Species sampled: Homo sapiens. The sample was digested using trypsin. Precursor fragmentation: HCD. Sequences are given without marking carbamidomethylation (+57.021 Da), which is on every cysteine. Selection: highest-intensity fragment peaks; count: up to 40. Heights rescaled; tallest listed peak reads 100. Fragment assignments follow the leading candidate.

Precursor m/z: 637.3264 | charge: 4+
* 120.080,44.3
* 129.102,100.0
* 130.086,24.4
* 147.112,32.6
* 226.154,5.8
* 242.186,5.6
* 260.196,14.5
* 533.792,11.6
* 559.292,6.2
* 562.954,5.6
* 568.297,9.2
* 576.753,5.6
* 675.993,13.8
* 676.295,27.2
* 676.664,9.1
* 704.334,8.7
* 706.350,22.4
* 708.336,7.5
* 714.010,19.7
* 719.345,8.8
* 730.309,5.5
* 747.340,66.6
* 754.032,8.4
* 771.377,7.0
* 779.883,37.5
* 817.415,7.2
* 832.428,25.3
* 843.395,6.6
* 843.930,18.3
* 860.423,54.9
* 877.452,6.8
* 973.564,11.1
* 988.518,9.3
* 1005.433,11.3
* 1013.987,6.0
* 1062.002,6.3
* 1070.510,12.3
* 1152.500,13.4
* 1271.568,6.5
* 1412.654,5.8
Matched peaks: y1 +K at 147.112; y2 +L at 260.196; y8++ at 533.792; y11++ +SEE at 706.350; y12++ +F at 779.883; y13++ +K at 843.930; y13+++ at 562.954; b6 at 747.340; b7 +I at 860.423; b8 +K at 988.518; b9++ +F at 568.297; b16+++ at 675.993; b17++ +N at 1070.510; b17+++ at 714.010; y1-H2O at 129.102; y1-NH3 at 130.086; y2-H2O at 242.186; y12-NH3++ at 771.377; b6-NH3 at 730.309; b7-NH3 at 843.395; b9-H2O++ at 559.292; b17-NH3++ at 1062.002; a6 at 719.345; a7 at 832.428; immonium F at 120.080
Proposed peptide: [Carbamyl]-AFREEAIKFSEEQRFNNFLK
How sure: confident, 99%
Chemical formula: C115H172N32O34
Source protein: X-ray repair cross-complementing protein 5 (XRCC5, P13010)